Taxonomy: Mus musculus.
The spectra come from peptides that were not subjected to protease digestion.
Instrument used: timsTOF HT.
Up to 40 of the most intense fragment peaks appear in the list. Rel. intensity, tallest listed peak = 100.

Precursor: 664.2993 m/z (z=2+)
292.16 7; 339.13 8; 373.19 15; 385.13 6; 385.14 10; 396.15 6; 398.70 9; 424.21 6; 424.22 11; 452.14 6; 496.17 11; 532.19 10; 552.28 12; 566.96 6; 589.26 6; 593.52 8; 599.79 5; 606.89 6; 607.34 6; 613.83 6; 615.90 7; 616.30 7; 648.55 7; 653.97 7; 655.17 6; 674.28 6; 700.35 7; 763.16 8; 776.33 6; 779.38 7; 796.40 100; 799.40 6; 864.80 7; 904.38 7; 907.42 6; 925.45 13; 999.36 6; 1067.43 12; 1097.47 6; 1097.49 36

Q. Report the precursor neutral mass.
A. Taking the proton mass 1.00728 off the m/z and then multiplying by 2 gives 1326.584 Da.

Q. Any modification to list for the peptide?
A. Modifications to report: none.

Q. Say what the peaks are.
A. 424.21: y(3), 552.28: y(4), 796.40: y(6), 398.70: y(6)²⁺, 925.45: y(7), 1097.49: y(9), 532.19: b(5), 904.38: b(8), 1067.43: b(9), 779.38: y(6)-NH3, 907.42: y(7)-H2O, 385.14: b(4)-H2O, 589.26: b(10)-H2O²⁺, 373.19: internal PFQ

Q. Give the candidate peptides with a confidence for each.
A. ETGDEPFQYKN
Confidence in the match: confident

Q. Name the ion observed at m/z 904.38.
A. The ion b(8) accounts for m/z 904.38: the first 8 residues (ETGDEPFQ), charge 1+.

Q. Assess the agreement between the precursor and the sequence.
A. The calculated m/z equals 664.2937; accordingly, the error equals +8.5 ppm.

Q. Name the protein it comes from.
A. Glutamine synthetase (Glul, P15105), residues 363 to 373 (other genes whose proteins hold it: 1).

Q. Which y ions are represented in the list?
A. y3, y4, y6, y7 and y9.